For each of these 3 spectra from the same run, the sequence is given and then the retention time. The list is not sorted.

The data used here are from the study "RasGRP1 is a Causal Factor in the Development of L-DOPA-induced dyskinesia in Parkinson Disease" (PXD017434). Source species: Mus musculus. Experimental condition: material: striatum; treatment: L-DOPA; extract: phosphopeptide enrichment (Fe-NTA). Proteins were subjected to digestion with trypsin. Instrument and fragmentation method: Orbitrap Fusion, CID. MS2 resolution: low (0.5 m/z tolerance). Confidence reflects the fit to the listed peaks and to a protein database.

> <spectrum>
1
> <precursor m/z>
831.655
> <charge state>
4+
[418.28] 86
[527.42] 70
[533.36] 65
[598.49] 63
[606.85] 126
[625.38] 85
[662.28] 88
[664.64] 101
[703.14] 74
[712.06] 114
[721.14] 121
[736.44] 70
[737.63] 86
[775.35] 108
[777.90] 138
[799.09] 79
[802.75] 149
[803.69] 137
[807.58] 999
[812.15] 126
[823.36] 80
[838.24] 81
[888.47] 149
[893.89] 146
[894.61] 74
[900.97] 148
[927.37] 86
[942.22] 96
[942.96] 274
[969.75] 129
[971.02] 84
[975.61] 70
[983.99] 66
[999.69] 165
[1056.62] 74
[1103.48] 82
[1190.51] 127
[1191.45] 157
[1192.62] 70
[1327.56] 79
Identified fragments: 418.28: y(3) +ENR; 533.36: y(4) +D; 662.28: y(5) +E; 775.35: y(6) +L; 888.47: y(7) +L; 975.61: y(8) +S; 1103.48: y(9) +Q; 1190.51: y(10) +S; 1327.56: y(11) +H; 664.64: y(11)^2; 721.14: y(12)^2 +I; 927.37: y(15)^2 +PWE; 1056.62: y(17)^2 +VC[+57.0215]; 625.38: b(3) +[+229.1629]-S[+79.9663]ID; 606.85: b(6)^2 +K[+229.1629]TE; 969.75: b(20)^3; 527.42: b(3)-H3PO4; 712.06: y(12)-H2O^2 or b(13)^3; 807.58: parent-H3PO4^4
Sequences that fit: {"[+229.1629]-S[+79.9663]IDK[+229.1629]TEVC[+57.0215]PWEIHSQSLLEDENR": "strong"}
Recorded at 150.3 min

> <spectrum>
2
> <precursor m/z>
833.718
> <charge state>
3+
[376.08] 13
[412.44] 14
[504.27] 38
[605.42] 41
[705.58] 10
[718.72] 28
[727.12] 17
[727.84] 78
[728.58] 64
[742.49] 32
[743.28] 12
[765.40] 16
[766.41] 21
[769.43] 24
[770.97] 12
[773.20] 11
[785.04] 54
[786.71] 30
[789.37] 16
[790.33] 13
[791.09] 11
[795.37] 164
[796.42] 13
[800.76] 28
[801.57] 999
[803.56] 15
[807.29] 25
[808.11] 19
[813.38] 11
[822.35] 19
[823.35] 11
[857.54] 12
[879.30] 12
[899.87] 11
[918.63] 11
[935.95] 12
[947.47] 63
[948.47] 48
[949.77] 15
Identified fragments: 504.27: y(3) +GAK[+229.1629]; 605.42: y(4) +T; 742.49: y(5) +H; 727.84: y(11)^2; 769.43: y(12)-H3PO4^2; 947.47: b(6)-H3PO4; 948.47: b(6)-H3PO4+i
Sequences that fit: {"[+229.1629]-C[+57.0215]HAEHT[+79.9663]PEEEIDHTGAK[+229.1629]": "very strong"}
Recorded at 42.8 min

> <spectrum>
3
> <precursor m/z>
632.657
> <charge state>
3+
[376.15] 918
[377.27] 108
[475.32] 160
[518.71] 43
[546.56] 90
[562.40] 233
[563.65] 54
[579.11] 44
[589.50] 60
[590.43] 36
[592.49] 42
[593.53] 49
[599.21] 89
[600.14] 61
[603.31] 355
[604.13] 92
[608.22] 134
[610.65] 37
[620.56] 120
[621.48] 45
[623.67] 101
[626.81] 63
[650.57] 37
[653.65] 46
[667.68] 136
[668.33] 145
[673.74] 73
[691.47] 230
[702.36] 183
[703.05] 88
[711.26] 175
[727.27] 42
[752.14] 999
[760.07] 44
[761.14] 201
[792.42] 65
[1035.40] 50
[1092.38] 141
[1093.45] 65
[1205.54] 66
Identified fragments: 376.15: y(1) +K[+229.1629]; 475.32: y(2) +V; 562.40: y(3) +S; 691.47: y(4) +E; 792.42: b(5); 1035.40: b(6) +Y[+79.9663]; 518.71: b(6)^2; 1092.38: b(7) +G; 546.56: b(7)^2; 1205.54: b(8) +I; 603.31: b(8)^2; 667.68: b(9)^2 +E; 711.26: b(10)^2 +S; 761.14: b(11)^2 +V; 702.36: b(10)-H2O^2; 752.14: b(11)-H2O^2; 626.81: parent-H2O^3; 377.27: y(1)+i; 1093.45: b(7)+i
Sequences that fit: {"[+229.1629]-EGYNVY[+79.9663]GIESVK[+229.1629]": "strong", "[+229.1629]-EGY[+79.9663]NVYGIESVK[+229.1629]": "very weak"}
The site of the modification is ambiguous.
Recorded at 129.7 min